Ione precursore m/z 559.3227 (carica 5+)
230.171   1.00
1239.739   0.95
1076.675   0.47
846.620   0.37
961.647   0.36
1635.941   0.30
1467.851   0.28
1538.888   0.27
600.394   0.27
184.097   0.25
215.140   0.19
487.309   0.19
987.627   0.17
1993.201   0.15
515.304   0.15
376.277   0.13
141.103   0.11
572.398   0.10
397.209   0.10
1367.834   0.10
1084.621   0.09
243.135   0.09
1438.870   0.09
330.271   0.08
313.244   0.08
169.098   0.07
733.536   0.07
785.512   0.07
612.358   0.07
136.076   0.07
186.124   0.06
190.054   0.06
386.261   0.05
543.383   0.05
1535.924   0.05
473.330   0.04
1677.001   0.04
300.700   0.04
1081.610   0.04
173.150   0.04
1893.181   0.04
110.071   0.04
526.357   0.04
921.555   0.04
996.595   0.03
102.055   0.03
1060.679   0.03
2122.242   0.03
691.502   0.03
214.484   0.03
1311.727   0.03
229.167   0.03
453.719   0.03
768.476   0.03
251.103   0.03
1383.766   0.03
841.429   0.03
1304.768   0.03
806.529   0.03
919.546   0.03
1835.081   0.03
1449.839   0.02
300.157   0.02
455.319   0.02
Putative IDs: {"[TMT6plex]-AK[TMT6plex]TIDLC[Carbamidomethyl]NNPM[Oxidation]TK[TMT6plex]EPK[TMT6plex]": "90%"}
Formula: C110[13C]16H214N26[15N]4O35S2 | Calculated mass: 2791.5747 Da | Order taken from the database: A1-D5, L6-N9, P10-M11, T12-E14
Peak assignments: 230.171: whole tag, 987.627: b5+, 376.277: y1+, 473.330: y2+, 102.055: imm. E, 1060.679: y5+, 1304.768: y7+, 455.319: y2-H2O+

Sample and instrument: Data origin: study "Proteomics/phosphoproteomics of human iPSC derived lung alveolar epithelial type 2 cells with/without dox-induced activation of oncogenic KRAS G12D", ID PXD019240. Taxon: Homo sapiens. Sample details: strain: iPSC line with NKX2-1 GFP and SFTPC tdTomato reporters; material: iPSC-derived alveolar epithelial type 2 cells; genotype: doxycycline-inducible KRAS G12D in AAVS1; extract: whole proteome; tmt mix: doxycycline vs vehicle. The proteins had been digested by trypsin. The experiment used Q Exactive HF-X as its mass spectrometer. Fragment m/z values are singly charged equivalents where a charge could be assigned, and as recorded otherwise.